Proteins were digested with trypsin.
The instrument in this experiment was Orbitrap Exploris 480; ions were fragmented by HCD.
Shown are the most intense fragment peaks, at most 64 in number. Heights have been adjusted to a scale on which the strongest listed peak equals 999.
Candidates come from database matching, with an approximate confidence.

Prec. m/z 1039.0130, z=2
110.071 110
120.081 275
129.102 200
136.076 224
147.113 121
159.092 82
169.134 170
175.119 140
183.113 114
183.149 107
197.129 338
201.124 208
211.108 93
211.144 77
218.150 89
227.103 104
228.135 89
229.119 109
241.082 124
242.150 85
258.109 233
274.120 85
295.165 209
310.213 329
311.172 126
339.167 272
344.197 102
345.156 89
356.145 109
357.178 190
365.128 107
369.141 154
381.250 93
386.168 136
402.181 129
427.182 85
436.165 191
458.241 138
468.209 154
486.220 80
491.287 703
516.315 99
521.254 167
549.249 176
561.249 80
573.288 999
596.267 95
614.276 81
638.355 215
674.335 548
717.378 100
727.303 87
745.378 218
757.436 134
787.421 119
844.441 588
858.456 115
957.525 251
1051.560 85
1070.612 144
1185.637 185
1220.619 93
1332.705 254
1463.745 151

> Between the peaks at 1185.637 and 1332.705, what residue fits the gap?
The residue matching the gap of 147.068 is phenylalanine (F), residue mass 147.068.

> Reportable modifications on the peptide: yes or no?
No, nothing to report.

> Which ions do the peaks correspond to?
147.11 -> y1 | 218.15 -> y2 | 573.29 -> y5 | 674.34 -> y6 | 787.42 -> y7 | 844.44 -> y8 | 957.53 -> y9 | 1070.61 -> y10 | 1185.64 -> y11 | 1332.71 -> y12 | 1463.75 -> y13 | 229.12 -> b2 | 357.18 -> b3 | 486.22 -> b4 | 614.28 -> b5 | 129.10 -> y1-H2O | 211.11 -> b2-H2O | 339.17 -> b3-H2O | 468.21 -> b4-H2O | 596.27 -> b5-H2O | 727.30 -> b6-H2O | 201.12 -> a2 | 227.10 -> internal PE | 228.14 -> internal VQ | 258.11 -> internal QE | 356.15 -> internal PEE | 386.17 -> internal QEQ | 427.18 -> internal PEEA | 120.08 -> Imm-F

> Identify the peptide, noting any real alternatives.
EVQEQMFDLLGLTPEEAK (99%)

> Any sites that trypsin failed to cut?
Count: 0.

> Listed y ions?
y1, y2, y5, y6, y7, y8, y9, y10, y11, y12 and y13.

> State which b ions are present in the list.
b2, b3, b4 and b5.

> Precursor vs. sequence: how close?
The theoretical value, m/z 1039.0115, yields a relative error of +1.4 ppm.